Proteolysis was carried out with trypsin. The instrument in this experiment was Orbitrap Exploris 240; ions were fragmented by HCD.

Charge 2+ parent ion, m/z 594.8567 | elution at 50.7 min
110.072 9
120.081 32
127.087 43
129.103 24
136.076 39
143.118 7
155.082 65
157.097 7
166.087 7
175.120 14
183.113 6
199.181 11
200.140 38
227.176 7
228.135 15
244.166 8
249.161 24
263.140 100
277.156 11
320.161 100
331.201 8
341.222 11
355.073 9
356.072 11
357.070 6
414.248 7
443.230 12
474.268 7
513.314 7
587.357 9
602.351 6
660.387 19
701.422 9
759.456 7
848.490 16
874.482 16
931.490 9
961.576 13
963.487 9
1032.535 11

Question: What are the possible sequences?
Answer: {"NLLFVATVSPK": 0.99}

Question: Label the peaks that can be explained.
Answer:
120.08	imm F
129.10	y1-H2O
200.14	a2
228.14	b2
244.17	y2
331.20	y3
341.22	b3
587.36	b5
602.35	y6
701.42	y7
848.49	y8
961.58	y9

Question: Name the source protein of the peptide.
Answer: ER membrane protein complex subunit 1 (AT9943_LOCUS18901, A0A7G2FBW7), residues 1260 to 1270; the same sequence is also encoded elsewhere (other genes: 3).

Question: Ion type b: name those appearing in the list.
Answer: b2, b3 and b5.

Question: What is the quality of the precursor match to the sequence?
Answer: With a calculated m/z of 594.8530, the error comes to +6.3 ppm.